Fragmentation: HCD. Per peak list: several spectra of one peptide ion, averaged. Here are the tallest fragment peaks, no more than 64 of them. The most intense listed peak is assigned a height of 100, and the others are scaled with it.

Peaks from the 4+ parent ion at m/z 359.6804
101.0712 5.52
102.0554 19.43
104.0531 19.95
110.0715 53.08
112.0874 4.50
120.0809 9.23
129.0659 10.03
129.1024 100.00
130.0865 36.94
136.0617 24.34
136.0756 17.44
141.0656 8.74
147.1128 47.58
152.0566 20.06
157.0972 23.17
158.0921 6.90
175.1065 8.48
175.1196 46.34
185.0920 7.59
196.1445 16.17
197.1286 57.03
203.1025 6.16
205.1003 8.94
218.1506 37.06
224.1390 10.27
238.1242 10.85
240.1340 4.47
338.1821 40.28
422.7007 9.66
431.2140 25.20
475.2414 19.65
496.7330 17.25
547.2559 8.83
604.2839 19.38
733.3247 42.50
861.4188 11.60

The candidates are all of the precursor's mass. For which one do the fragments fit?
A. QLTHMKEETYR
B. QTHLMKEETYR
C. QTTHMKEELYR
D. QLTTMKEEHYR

Candidate D: QLTTMKEEHYR. For the b and y ions, the match counts are 3 for A, 2 for B, 2 for C and 10 for D.

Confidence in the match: very strong
Ions assigned:
- immonium H, 110.0715
- y1+, 175.1196
- y5+, 733.3247
- y2+, 338.1821
- y6++, 431.2140
- immonium M, 104.0531
- y3+, 475.2414
- immonium E, 102.0554
- y4+, 604.2839
- immonium Y, 136.0756
- y7++, 496.7330
- y6+, 861.4188
- y3++, 238.1242
- b2-H2O+, 224.1390
- y6-NH3++, 422.7007
- y8++, 547.2559
- int TT-CO, 175.1065
- int TT-H2O, 185.0920
- y1-NH3+, 158.0921
- int TT, 203.1025
- a1+, 101.0712
- immonium R-NH3, 112.0874